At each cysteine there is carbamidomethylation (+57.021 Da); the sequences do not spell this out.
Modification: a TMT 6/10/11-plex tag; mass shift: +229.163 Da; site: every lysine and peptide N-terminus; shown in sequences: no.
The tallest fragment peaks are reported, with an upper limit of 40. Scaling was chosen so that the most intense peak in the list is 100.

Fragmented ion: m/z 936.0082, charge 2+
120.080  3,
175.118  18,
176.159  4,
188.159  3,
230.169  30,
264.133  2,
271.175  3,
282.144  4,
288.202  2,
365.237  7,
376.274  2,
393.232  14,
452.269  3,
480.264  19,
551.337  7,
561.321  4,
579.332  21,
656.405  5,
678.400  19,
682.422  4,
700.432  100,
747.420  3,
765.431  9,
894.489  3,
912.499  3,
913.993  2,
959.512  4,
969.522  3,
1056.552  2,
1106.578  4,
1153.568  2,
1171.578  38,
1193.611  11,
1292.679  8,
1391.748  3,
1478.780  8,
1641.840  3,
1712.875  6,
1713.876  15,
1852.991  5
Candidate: YSVVSFGSDPTTILR
Estimated probability: 0.99
Formula: C82[13C]4H136N19[15N]O26
Calculated monoisotopic mass: 1870.0039 Da
Mass error: -1.1 ppm
Cleavages seen: 11 of 14
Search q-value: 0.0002
Protein match: VWFA domain-containing protein (NEMVEDRAFT_v1g207953, A7S7E3)
Residues: 8379-8393
Taxon: Nematostella vectensis
Neutral mass: 1870.002 Da
Interpreted peaks:
120.080,imm F
175.118,y1
230.169,intact tag
271.175,y2-NH3
288.202,y2
365.237,a1
393.232,b1
452.269,a2
480.264,b2
551.337,a3
561.321,b3-H2O
579.332,b3
678.400,b4
682.422,y6-H2O
700.432,y6
747.420,b5-H2O
765.431,b5
894.489,b6-H2O
912.499,b6
959.512,y9
969.522,b7
1056.552,b8
1106.578,y10
1153.568,b9-H2O
1171.578,b9
1193.611,y11
1292.679,y12
1391.748,y13
1478.780,y14

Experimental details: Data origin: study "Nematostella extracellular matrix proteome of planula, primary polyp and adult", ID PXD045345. The sample comes from Nematostella vectensis. Sample details: material: decellularized mesoglea (extracellular matrix). The sample was digested using trypsin. Recorded on Q Exactive.